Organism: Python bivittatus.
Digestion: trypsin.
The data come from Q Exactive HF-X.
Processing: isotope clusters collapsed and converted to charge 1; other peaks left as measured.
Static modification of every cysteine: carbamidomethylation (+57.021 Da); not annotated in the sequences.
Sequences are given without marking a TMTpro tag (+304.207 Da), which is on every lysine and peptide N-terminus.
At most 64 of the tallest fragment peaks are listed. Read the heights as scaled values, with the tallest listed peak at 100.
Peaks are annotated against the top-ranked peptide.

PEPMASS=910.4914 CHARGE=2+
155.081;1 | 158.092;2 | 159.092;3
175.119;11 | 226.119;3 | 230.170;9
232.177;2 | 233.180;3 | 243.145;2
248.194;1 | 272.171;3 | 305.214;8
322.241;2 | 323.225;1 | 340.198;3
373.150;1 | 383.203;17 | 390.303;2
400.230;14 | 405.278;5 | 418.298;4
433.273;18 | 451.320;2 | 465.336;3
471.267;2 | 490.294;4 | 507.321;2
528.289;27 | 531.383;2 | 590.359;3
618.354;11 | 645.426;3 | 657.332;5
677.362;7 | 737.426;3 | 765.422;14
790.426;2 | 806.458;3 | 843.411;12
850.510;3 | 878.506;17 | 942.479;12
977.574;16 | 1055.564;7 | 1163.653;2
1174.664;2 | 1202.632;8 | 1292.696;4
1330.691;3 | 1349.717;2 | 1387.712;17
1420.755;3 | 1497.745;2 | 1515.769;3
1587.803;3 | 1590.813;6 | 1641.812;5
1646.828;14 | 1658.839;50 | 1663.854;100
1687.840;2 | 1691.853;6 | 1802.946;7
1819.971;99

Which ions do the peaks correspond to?
175.119: y1+ +R
400.230: y4+ +PGA
471.267: y5+ +A
528.289: y6+ +G
657.332: y7+ +E
843.411: y8+ +W
942.479: y9+ +V
1055.564: y10+ +I
1202.632: y11+ +F
1330.691: y12+ +Q
1387.712: y13+ +G
433.273: b1+ +Q
490.294: b2+ +G
618.354: b3+ +Q
765.422: b4+ +F
878.506: b5+ +I
977.574: b6+ +V
1163.653: b7+ +W
1292.696: b8+ +E
1349.717: b9+ +G
1420.755: b10+ +A
158.092: y1-NH3+
383.203: y4-NH3+
405.278: a1+
590.359: a3+
737.426: a4+
850.510: a5+
1819.971: precursor+
226.119: internal GAP
373.150: internal WEG
159.092: Imm-W
305.214: whole tag

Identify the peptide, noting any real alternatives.
1. QGQFIVWEGAPGAR | confident

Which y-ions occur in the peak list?
y1, y4, y5, y6, y7, y8, y9, y10, y11, y12 and y13.